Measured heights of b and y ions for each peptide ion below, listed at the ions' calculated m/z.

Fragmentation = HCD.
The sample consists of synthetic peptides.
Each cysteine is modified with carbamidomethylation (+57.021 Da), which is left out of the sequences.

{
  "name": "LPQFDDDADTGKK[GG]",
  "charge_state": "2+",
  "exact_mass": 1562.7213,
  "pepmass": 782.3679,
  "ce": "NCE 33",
  "mass_to_charge": [211.144, 261.156, 339.203, 389.251, 446.272, 486.271, 547.320, 601.298, 613.270, 662.347, 677.299, 716.325, 725.826, 733.384, 831.352, 848.411, 902.389, 963.438, 1017.416, 1078.465, 1225.533, 1353.592, 1450.645],
  "RelativeIntensity": [180, 430, 130, 260, 340, 60, 549, 60, 20, 220, 40, 40, 999, 280, 60, 210, 20, 260, 100, 400, 649, 130, 30],
  "annotation": ["b2", "y1", "b3", "y2", "y3", "b4", "y4", "b5", "y10^2", "y5", "y11^2", "b6", "y12^2", "y6", "b7", "y7", "b8", "y8", "b9", "y9", "y10", "y11", "y12"]
}

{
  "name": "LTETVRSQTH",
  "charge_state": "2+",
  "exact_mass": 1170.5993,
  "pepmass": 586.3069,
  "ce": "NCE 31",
  "mass_to_charge": [156.077, 215.139, 257.124, 414.720, 479.241, 529.765, 628.316, 727.385, 828.432, 915.489, 957.475, 1016.537, 1058.522],
  "RelativeIntensity": [999, 180, 200, 80, 190, 430, 80, 70, 190, 170, 320, 370, 80],
  "annotation": ["y1", "b2", "y2", "y7^2", "y8^2", "y9^2", "y5", "y6", "y7", "b8", "y8", "b9", "y9"]
}

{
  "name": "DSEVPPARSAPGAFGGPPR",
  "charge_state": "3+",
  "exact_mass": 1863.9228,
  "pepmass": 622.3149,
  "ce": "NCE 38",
  "mass_to_charge": [175.119, 203.066, 332.109, 369.224, 426.246, 483.267, 620.831, 630.336, 669.357, 717.884, 758.394, 767.418, 831.939, 855.447, 926.484, 1010.490, 1013.516],
  "RelativeIntensity": [70, 60, 140, 40, 30, 100, 20, 40, 210, 999, 40, 70, 20, 130, 30, 20, 50],
  "annotation": ["y1", "b2", "b3", "y3", "y4", "y5", "y13^2", "y6", "y14^2", "y15^2", "y8", "y16^2", "y17^2", "y9", "y10", "b10", "y11"]
}

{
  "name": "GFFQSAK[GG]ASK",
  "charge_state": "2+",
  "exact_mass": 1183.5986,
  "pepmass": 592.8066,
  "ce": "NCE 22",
  "mass_to_charge": [147.113, 205.097, 234.145, 305.182, 352.166, 417.227, 480.224, 490.762, 547.320, 564.296, 567.256, 618.357, 638.293, 705.389, 833.448, 880.431, 951.468, 980.516, 1038.500],
  "RelativeIntensity": [120, 190, 140, 200, 240, 100, 110, 999, 190, 150, 90, 270, 80, 799, 509, 130, 110, 310, 100],
  "annotation": ["y1", "b2", "y2", "y3", "b3", "y7^2", "b4", "y8^2", "y4", "y9^2", "b5", "y5", "b6", "y6", "y7", "b7", "b8", "y8", "b9"]
}

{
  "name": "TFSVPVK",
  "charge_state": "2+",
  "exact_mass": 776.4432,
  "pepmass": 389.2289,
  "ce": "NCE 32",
  "mass_to_charge": [147.113, 246.181, 249.123, 336.155, 343.234, 442.302, 529.334, 676.403],
  "RelativeIntensity": [230, 80, 60, 20, 999, 50, 230, 50],
  "annotation": ["y1", "y2", "b2", "b3", "y3", "y4", "y5", "y6"]
}

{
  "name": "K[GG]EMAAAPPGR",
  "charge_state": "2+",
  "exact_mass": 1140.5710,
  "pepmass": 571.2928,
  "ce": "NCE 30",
  "mass_to_charge": [175.119, 232.140, 329.193, 372.188, 426.246, 497.283, 503.228, 568.320, 574.265, 639.357, 645.302, 716.340, 770.398, 899.440],
  "RelativeIntensity": [40, 20, 110, 250, 999, 290, 180, 430, 130, 470, 130, 330, 809, 200],
  "annotation": ["y1", "y2", "y3", "b2", "y4", "y5", "b3", "y6", "b4", "y7", "b5", "b6", "y8", "y9"]
}

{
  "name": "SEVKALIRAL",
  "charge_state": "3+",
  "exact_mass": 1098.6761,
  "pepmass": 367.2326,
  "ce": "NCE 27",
  "mass_to_charge": [132.102, 203.139, 217.082, 236.666, 316.150, 359.240, 392.774, 442.308, 444.245, 449.279, 472.324, 506.829, 515.282, 585.408, 628.366, 656.445, 784.540],
  "RelativeIntensity": [40, 20, 200, 10, 20, 270, 280, 120, 20, 20, 579, 50, 80, 350, 40, 999, 120],
  "annotation": ["y1", "y2", "b2", "y4^2", "b3", "y3", "y7^2", "y8^2", "b4", "b8^2", "y4", "y9^2", "b5", "y5", "b6", "y6", "y7"]
}